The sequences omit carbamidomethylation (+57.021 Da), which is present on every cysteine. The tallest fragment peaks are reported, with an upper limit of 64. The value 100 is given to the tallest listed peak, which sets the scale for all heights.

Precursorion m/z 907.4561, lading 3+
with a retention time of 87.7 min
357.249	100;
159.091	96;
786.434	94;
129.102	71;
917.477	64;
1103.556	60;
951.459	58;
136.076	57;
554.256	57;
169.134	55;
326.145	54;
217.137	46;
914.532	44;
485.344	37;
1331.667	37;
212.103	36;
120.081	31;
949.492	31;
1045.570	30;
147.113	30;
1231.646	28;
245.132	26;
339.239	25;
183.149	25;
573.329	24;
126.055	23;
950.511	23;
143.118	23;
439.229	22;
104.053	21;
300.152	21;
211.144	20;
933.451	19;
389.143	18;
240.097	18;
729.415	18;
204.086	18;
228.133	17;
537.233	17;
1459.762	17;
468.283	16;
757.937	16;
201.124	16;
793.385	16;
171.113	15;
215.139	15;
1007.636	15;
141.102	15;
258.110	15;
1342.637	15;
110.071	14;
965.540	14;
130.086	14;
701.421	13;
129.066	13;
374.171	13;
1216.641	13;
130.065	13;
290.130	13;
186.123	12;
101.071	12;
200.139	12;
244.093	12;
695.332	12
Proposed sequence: KLMEQYGTPNNIDIWMGGVSEPLK
Conf.: 90%
PTMs: none; Precursor mass error: +4.2 ppm; Share of listed intensity explained: 65%; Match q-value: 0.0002; Protein's organism: Homo sapiens; Precursor neutral mass: 2719.346 Da; Order taken from the database: K1-Y6, G7-T8, P9-I12, G18-V19, S20-E21, P22-L23
Fragment annotation: 147.113 is y1 +K | 357.249 is y3 +PL | 573.329 is y5 +SE | 729.415 is y7 +GV | 786.434 is y8 +G | 917.477 is y9 +M | 1103.556 is y10 +W | 1216.641 is y11 +I | 1331.667 is y12 +D | 793.385 is b6 | 951.459 is b8 +GT | 129.102 is y1-18 | 130.086 is y1-17 | 339.239 is y3-18 | 468.283 is y4-18 | 933.451 is b8-18 | 183.149 is int PL-28 | 200.139 is int NI-28 | 211.144 is int PL | 212.103 is int PN | 217.137 is int LM-28 | 228.133 is int NI | 240.097 is int EQ-18 | 245.132 is int LM | 258.110 is int EQ | 326.145 is int PNN | 374.171 is int LME | 439.229 is int PNNI | 554.256 is int PNNID | 101.071 is imm. Q | 104.053 is imm. M | 136.076 is imm. Y | 159.091 is imm. W

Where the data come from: Organisms in this study: Mycobacterium tuberculosis and Homo sapiens. Sample details: extract: FASP tryptic digest. Digestion enzyme: trypsin. Fragmentation: HCD; instrument: Q Exactive.